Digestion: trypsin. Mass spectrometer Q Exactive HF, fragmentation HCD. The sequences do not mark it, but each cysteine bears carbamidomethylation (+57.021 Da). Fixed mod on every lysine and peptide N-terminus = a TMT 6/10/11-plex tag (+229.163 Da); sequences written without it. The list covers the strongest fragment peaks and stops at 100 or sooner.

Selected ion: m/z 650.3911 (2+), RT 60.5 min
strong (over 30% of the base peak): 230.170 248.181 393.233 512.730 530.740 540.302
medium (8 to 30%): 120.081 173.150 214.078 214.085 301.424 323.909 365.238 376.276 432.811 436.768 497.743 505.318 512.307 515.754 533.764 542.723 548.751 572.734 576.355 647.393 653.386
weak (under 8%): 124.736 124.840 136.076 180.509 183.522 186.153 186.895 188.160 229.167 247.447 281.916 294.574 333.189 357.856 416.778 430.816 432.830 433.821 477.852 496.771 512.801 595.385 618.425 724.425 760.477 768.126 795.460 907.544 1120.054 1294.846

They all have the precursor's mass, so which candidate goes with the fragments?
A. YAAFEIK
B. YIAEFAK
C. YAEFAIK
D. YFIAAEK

D, namely YFIAAEK. How many b and y ions match? 3 for A, 3 for B, 3 for C and 11 for D.

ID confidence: 99%
Explained peaks: y1 376.276, y2 505.318, y3 576.355, y4 647.393, y5 760.477, y6 907.544, b1 393.233, b2 540.302, b3 653.386, b4 724.425, b5 795.460, a1 365.238, a2 512.307, immonium F 120.081, immonium Y 136.076, cleaved tag 230.170